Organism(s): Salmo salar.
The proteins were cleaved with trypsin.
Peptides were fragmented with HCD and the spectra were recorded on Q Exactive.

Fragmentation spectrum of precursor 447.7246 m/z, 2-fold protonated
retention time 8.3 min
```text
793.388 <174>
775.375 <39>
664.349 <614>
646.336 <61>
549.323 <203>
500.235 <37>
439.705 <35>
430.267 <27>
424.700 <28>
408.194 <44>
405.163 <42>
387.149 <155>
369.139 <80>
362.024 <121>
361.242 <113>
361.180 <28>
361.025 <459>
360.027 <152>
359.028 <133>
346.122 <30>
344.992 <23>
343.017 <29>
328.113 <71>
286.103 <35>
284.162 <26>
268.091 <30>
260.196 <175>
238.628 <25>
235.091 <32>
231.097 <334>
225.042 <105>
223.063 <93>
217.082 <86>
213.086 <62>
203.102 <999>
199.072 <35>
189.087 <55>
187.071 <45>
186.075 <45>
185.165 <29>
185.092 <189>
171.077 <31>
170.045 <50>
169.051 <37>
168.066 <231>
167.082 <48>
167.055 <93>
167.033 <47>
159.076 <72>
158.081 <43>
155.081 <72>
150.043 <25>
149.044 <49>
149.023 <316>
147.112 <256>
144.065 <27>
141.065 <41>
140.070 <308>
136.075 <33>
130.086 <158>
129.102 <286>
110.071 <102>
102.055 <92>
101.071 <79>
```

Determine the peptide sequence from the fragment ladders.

The precursor appears at m/z 447.7246 with charge 2+; its neutral mass is 893.435 Da.

y ions read from the C-terminal end; the starting point is water plus a proton (19.018):
y1 147.112: +128.094 = K
y2 260.196: +113.084 = L/I
y3 361.242: +101.046 = T
y5 549.323: +188.081 = a gap, perhaps G + M, or S + T
y6 664.349: +115.026 = D
y7 793.388: +129.039 = E
End of the y ladder to MH+: 101.05 = T

With a proton (1.007) as the starting point, the b ladder from the N-terminus reads:
b2 231.097: +230.090 = a gap, perhaps E + T, or M + V
b3 346.122: +115.025 = D

Combined: TED[188.081 Da]TLK. These steps give only the mass of each gap. Any L could be I.

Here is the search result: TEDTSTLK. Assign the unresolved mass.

- TS: calculated 188.080, observed 188.081
The whole peptide comes to 893.434 Da, against 893.435 measured.

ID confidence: almost certain
Matched peaks: 102.055 immonium E, 129.102 y1-H2O, 130.086 y1-NH3, 147.112 y1, 171.077 int(TS-H2O), 189.087 int(TS), 199.072 int(DT-H2O), 203.102 a2, 213.086 b2-H2O, 217.082 int(DT), 231.097 b2, 260.196 y2, 328.113 b3-H2O, 346.122 b3, 361.242 y3, 405.163 int(DTST), 430.267 y4-H2O, 549.323 y5, 646.336 y6-H2O, 664.349 y6, 775.375 y7-H2O, 793.388 y7